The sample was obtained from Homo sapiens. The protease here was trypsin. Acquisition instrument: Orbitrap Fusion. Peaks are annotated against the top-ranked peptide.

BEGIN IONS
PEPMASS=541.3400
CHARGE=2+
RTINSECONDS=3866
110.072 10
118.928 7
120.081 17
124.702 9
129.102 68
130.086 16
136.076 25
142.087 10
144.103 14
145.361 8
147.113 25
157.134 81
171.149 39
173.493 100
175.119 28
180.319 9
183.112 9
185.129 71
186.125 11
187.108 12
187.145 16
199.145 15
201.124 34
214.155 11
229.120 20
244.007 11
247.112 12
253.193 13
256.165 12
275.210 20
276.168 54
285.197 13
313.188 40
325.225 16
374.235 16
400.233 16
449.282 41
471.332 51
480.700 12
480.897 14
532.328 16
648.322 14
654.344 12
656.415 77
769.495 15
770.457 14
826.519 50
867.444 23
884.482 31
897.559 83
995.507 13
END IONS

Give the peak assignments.
147.113 y1 +K; 275.210 y2 +K; 471.332 y4 +PV; 656.415 y6 +GQ; 769.495 y7 +I; 826.519 y8 +G; 897.559 y9 +A; 449.282 y9^2; 185.129 b2 +AL; 256.165 b3 +A; 313.188 b4 +G; 129.102 y1-H2O; 130.086 y1-NH3; 157.134 a2; 325.225 int(PVK)

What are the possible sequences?
ALAGIGQPVKK
Confidence: confident
Runners-up: n/a

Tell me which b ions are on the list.
b2, b3 and b4.

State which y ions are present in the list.
y1, y2, y4, y6, y7, y8 and y9.

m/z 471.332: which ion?
The ion y4 gives the peak at m/z 471.332; it corresponds to the last 4 residues (PVKK), charge 1+.